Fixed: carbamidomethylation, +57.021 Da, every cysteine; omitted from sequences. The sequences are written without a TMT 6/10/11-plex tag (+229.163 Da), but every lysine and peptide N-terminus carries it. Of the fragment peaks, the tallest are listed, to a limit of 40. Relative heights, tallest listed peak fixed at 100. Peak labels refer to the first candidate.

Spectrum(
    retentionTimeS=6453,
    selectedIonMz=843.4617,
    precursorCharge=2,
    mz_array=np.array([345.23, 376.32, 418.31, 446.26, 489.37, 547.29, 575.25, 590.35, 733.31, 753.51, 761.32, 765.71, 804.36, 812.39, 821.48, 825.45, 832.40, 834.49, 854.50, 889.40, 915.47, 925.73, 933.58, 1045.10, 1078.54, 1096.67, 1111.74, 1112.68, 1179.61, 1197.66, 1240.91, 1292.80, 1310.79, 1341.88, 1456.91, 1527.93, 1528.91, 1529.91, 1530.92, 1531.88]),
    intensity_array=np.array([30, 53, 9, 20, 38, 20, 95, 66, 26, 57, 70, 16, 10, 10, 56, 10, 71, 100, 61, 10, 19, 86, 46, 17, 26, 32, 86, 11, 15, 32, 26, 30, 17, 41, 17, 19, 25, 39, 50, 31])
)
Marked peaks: 376.32 [y1 +K] | 489.37 [y2 +L] | 590.35 [y3 +T] | 753.51 [y4 +Y] | 854.50 [y5 +T] | 925.73 [y6 +A] | 1111.74 [y7 +W] | 1240.91 [y8 +E] | 1341.88 [y9 +T] | 345.23 [b1 +D] | 446.26 [b2 +T] | 575.25 [b3 +E] | 761.32 [b4 +W] | 832.40 [b5 +A] | 933.58 [b6 +T] | 1096.67 [b7 +Y] | 1197.66 [b8 +T] | 1310.79 [b9 +L] | 915.47 [b6-H2O] | 1078.54 [b7-H2O] | 1179.61 [b8-H2O] | 1292.80 [b9-H2O] | 418.31 [a2] | 547.29 [a3] | 733.31 [a4] | 804.36 [a5] | 834.49 [precursor-H2O 2+] | 1112.68 [y7 isotope]
Assignment: DTEWATYTLK
Chance of being right: 99%
PTMs: only the fixed ones; Elemental formula: C72[13C]8H122N14[15N]2O23; Precursor mass error: +0.6 ppm; Share of listed intensity explained: 80%; Bond coverage: 9 of 9; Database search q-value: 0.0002; From protein: Microtubule-associated protein (PAPYR_3485, A0ABQ8USV7); Location: 738-747; Taxon: Paratrimastix pyriformis; Measured neutral mass: 1684.909 Da; Residues the ladder does not order: none

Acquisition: Biological source: Paratrimastix pyriformis. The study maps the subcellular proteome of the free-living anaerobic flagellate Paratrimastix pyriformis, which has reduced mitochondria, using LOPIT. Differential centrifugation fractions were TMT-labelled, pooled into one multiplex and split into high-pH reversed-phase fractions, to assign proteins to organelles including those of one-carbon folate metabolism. The sample: material: cells; tmt channels: differential centrifugation subcellular fractions (LOPIT). Cleavage enzyme: trypsin. Fragment spectra were generated by CID and measured on Orbitrap Fusion. MS2 resolution: low (0.5 m/z tolerance).